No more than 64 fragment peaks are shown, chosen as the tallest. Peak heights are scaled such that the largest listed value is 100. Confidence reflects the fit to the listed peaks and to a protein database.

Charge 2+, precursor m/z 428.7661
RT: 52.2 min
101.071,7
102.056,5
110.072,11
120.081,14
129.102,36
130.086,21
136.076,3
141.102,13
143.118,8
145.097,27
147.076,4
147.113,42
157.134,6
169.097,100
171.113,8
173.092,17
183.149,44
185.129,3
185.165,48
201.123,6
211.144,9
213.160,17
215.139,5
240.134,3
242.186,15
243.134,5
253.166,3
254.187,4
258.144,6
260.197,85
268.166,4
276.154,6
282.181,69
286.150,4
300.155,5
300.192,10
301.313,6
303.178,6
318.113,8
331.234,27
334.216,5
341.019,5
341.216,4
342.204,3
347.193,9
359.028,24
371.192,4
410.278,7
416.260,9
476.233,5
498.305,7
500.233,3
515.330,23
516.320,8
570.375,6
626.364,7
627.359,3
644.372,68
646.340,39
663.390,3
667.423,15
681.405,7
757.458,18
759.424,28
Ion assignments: y(1) 147.076; y(2) 303.178; y(3) 416.260; y(4) 515.330; y(5) 644.372; y(6) 757.458; b(2) 213.160; b(3) 342.204; y(2)-17 286.150; y(4)-17 498.305; y(5)-18 626.364; a(2) 185.165; immonium Q 101.071; immonium E 102.056
Possible identities:
* VLEVLRQ (99%)
Modified residues: none; Formula: C38H69N11O11; Precursor error: -0.2 ppm; Matched intensity: 22%; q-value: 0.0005; Protein: Protein C-mannosyl-transferase DPY19L1 (Dpy19l1, A6X919); Location: 740-746; Order taken from the database: none

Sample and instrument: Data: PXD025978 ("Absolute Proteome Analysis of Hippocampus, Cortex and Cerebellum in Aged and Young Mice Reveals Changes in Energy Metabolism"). organism=Mus musculus. Sample details: strain: C57BL/10J; extract: SDS lysate, MED FASP LysC and trypsin digest. Protease for the digest: trypsin. Instrument: Q Exactive HF; fragmentation: HCD.